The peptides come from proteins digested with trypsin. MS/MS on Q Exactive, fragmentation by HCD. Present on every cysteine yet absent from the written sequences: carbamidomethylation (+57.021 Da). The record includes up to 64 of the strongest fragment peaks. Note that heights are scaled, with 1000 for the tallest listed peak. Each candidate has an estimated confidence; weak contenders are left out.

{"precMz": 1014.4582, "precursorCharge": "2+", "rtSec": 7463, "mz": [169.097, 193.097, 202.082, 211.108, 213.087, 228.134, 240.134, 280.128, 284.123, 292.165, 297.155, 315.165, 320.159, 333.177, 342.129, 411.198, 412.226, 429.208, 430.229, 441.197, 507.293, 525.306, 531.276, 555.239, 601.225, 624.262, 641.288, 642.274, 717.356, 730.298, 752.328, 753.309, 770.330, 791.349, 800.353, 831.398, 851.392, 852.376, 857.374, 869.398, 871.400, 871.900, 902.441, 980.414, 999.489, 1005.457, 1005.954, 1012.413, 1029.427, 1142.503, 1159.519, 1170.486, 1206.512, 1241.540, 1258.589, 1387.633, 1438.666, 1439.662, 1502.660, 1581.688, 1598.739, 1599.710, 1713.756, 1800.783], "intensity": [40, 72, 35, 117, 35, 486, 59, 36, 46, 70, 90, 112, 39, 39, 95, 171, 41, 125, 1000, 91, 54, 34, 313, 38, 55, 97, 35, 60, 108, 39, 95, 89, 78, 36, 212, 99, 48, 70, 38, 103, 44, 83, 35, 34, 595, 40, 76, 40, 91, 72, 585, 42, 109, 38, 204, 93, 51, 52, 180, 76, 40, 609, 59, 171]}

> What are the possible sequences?
* VQSNPDEVCPANWTPGEK (prob. 99%)

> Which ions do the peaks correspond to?
y3 = 333.177, y4 = 430.229, y5 = 531.276, y6 = 717.356, y7 = 831.398, y8 = 902.441, y9 = 999.489, y10 = 1159.519, y11 = 1258.589, y12 = 1387.633, y13 = 1502.660, y14 = 1599.710, y14(2+) = 800.353, y15 = 1713.756, y15(2+) = 857.374, y16 = 1800.783, b2 = 228.134, b3 = 315.165, b4 = 429.208, b6 = 641.288, b7 = 770.330, b8 = 869.398, b9 = 1029.427, y14-H2O(2+) = 791.349, b2-NH3 = 211.108, b3-H2O = 297.155, b4-H2O = 411.198, b6-NH3 = 624.262, b7-NH3 = 753.309, b8-H2O = 851.392, b8-NH3 = 852.376, prec-H2O(2+) = 1005.457, prec-NH3(2+) = 1005.954, PA internal = 169.097, SN internal = 202.082, PD internal = 213.087, PGE internal = 284.123, PDE internal = 342.129, PDEV internal = 441.197, PDEVC internal = 601.225

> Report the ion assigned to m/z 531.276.
The ion at m/z 531.276 is y5, corresponding to the last 5 residues (TPGEK), charge 1+.

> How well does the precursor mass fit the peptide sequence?
-1.8 ppm, based on a calculated m/z of 1014.4600.

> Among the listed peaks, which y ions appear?
y3, y4, y5, y6, y7, y8, y9, y10, y11, y12, y13, y14, y15 and y16.

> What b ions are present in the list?
b2, b3, b4, b6, b7, b8 and b9.